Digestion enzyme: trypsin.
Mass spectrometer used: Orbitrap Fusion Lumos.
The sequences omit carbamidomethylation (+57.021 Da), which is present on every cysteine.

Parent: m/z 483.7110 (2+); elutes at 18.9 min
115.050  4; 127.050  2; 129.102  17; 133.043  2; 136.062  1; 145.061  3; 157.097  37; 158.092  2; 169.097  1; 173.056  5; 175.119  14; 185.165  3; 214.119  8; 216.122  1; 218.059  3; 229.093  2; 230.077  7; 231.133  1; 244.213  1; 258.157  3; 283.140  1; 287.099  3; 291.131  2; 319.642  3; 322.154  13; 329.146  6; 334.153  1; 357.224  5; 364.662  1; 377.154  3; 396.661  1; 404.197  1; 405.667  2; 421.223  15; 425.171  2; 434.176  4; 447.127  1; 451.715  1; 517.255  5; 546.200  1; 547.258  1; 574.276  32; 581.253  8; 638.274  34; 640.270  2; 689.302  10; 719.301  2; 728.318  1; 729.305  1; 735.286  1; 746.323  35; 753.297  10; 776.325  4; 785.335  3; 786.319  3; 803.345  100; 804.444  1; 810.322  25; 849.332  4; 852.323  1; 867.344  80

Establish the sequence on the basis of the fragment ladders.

Since the precursor at m/z 483.7110 has charge 2+, its neutral mass is 965.407 Da.

y series from the C-terminal end, starting value H2O + H+ (19.018):
y1 175.119: +156.101 = R
y2 322.154: +147.035 = M(+15.99)
y3 421.223: +99.069 = V
y4 581.253: +160.030 = C(+57.02)
y5 638.274: +57.021 = G
y6 753.297: +115.023 = D
y7 810.322: +57.025 = G
y8 867.344: +57.022 = G
Gap between the last y ion and the whole peptide (MH+): 99.07 = V

b fragments, read from the N-terminus, starting with one proton (1.007):
b 157.097: +156.090 = a gap that fits R, or G + V (order open)
b 214.119: +57.022 = G
b 329.146: +115.027 = D
b 546.200: +217.054 = a gap that fits C(+57.02) + G (order open)
Going from the last b ion to the whole peptide (MH+ minus water): 402.20 = an open gap

We match the spectrum to VGGDGCVM(+15.99)R, calculated mass 965.406 Da.

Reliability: 0.99
Peak labels: y1 +R (175.119) | y2 +M(+15.99) (322.154) | y3 +V (421.223) | y4 +C (581.253) | y4 2+ (291.131) | y5 +G (638.274) | y5 2+ (319.642) | y6 +D (753.297) | y6 2+ (377.154) | y7 +G (810.322) | y7 2+ (405.667) | y8 +G (867.344) | y8 2+ (434.176) | b2 +VG (157.097) | b3 +G (214.119) | b4 +D (329.146) | b6 +GC (546.200) | y1-NH3 (158.092) | y2-CH4SO (258.157) | y3-CH4SO (357.224) | y3-NH3 (404.197) | y4-CH4SO (517.255) | y5-CH4SO (574.276) | y6-CH4SO (689.302) | y6-H2O (735.286) | y7-CH4SO (746.323) | y7-H2O 2+ (396.661) | y8-CH4SO (803.345) | y8-H2O (849.332) | y8-H2O 2+ (425.171) | a2 (129.102) | precursor-CH4SO 2+ (451.715) | int. GG (115.050) | int. GD-CO (145.061) | int. GD (173.056) | int. GC (218.059) | int. GGD (230.077) | int. GGDG (287.099) | imm C(cam) (133.043)